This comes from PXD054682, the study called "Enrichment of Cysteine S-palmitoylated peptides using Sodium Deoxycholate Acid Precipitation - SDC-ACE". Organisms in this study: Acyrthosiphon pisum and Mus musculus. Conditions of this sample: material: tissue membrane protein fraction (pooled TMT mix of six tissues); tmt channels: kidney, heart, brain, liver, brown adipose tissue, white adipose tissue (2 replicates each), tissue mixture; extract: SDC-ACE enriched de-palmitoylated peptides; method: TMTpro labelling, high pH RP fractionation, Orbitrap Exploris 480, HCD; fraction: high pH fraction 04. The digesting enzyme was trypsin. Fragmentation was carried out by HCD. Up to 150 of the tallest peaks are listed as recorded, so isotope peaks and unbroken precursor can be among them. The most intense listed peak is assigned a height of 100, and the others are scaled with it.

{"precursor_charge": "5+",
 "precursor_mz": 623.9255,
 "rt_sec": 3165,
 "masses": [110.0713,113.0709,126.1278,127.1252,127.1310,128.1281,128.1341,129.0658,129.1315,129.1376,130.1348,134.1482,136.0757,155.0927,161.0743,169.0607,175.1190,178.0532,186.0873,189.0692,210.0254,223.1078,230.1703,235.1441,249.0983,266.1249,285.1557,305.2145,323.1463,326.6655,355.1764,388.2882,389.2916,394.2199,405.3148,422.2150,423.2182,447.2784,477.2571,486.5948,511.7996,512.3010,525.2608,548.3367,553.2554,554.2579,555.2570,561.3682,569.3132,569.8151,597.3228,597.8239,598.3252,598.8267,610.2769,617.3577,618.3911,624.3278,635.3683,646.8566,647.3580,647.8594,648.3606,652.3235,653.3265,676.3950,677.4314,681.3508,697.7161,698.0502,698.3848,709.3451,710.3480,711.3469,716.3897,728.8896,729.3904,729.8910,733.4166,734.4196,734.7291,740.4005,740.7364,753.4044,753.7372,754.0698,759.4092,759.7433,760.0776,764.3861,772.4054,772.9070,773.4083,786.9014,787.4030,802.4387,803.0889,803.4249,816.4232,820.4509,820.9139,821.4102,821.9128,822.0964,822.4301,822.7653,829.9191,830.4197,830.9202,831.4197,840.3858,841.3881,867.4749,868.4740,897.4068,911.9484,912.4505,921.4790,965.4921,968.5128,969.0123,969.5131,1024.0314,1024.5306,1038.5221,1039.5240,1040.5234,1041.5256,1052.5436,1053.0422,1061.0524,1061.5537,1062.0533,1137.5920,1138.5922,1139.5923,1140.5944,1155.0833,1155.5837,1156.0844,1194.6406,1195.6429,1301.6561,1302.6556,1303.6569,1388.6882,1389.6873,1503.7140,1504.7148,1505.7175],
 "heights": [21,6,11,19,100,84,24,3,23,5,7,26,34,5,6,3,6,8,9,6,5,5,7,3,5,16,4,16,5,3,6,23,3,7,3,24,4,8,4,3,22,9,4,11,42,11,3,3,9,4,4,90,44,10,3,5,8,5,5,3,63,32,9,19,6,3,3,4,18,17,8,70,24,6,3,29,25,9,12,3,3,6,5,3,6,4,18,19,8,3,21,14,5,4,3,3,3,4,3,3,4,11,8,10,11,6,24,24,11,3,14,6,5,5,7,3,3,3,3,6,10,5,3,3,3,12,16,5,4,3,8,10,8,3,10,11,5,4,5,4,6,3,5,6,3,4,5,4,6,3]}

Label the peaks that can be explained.
175.12 [y(1)] | 447.28 [y(5) 2+] | 511.80 [y(6) 2+] | 569.31 [y(7) 2+] | 1194.64 [y(8)] | 597.82 [y(8) 2+] | 647.36 [y(9) 2+] | 728.89 [y(10) 2+] | 772.41 [y(11) 2+] | 829.92 [y(12) 2+] | 697.72 [y(13) 3+] | 740.40 [y(14) 3+] | 759.41 [y(15) 3+] | 803.09 [y(16) 3+] | 822.10 [y(17) 3+] | 266.12 [b(2)] | 323.15 [b(3)] | 422.22 [b(4)] | 553.26 [b(5)] | 652.32 [b(6)] | 326.67 [b(6) 2+] | 709.35 [b(7)] | 355.18 [b(7) 2+] | 840.39 [b(8)] | 897.41 [b(9)] | 486.59 [b(11) 3+] | 786.90 [b(12) 2+] | 911.95 [b(14) 2+] | 677.43 [y(3)-NH3] | 820.91 [y(12)-H2O 2+] | 249.10 [b(2)-NH3] | 821.41 [b(13)-H2O 2+] | 394.22 [a(4)] | 525.26 [a(5)] | 624.33 [a(6)] | 681.35 [a(7)] | 161.07 [int(GM-CO)] | 186.09 [int(QG)] | 189.07 [int(GM)] | 285.16 [int(QGV)] | 548.34 [int(K(tmtpro)D)] | 561.37 [int(QK(tmtpro))] | 617.36 [int(K(tmtpro)DS-H2O)] | 618.39 [int(GQK(tmtpro))] | 635.37 [int(K(tmtpro)DS)] | 676.40 [int(QK(tmtpro)D)] | 733.42 [int(GQK(tmtpro)D)] | 110.07 [imm. H] | 136.08 [imm. Y] | 305.21 [whole tag] | 126.13 [reporter] | 127.13 [reporter] | 127.13 [reporter] | 128.13 [reporter] | 128.13 [reporter] | 129.13 [reporter] | 129.14 [reporter] | 130.13 [reporter] | 134.15 [reporter] | 423.22 [b(4) iso1] | 512.30 [y(6) 2+ iso1] | 554.26 [b(5) iso1] | 555.26 [b(5) iso2] | 569.82 [y(7) 2+ iso1] | 598.33 [y(8) 2+ iso1] | 598.83 [y(8) 2+ iso2] | 647.86 [y(9) 2+ iso1] | 648.36 [y(9) 2+ iso2] | 653.33 [b(6) iso1] | 698.05 [y(13) 3+ iso1] | 698.38 [y(13) 3+ iso2] | 710.35 [b(7) iso1] | 711.35 [b(7) iso2] | 729.39 [y(10) 2+ iso1] | 729.89 [y(10) 2+ iso2] | 734.42 [int(GQK(tmtpro)D) iso1] | 740.74 [y(14) 3+ iso1] | 759.74 [y(15) 3+ iso1] | 760.08 [y(15) 3+ iso2] | 772.91 [y(11) 2+ iso1] | 773.41 [y(11) 2+ iso2] | 787.40 [b(12) 2+ iso1] | 803.42 [y(16) 3+ iso1] | 821.91 [b(13)-H2O 2+ iso1] | 822.43 [y(17) 3+ iso1] | 822.77 [y(17) 3+ iso2] | 830.42 [y(12) 2+ iso1] | 830.92 [y(12) 2+ iso2] | 831.42 [y(12) 2+ iso3] | 841.39 [b(8) iso1] | 912.45 [b(14) 2+ iso1] | 1195.64 [y(8) iso1]

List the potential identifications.
HQGVMVGMGQK(tmtpro)DSYVGDEAQSK(tmtpro)R
Estimated confidence: very strong
Next best: none

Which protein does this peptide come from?
Actin, cytoplasmic 2 (Actg1, P63260, Mus musculus), residues 40 to 62 (other genes whose proteins hold it: 10).

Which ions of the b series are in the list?
b2, b3, b4, b5, b6, b7, b8, b9, b11, b12 and b14.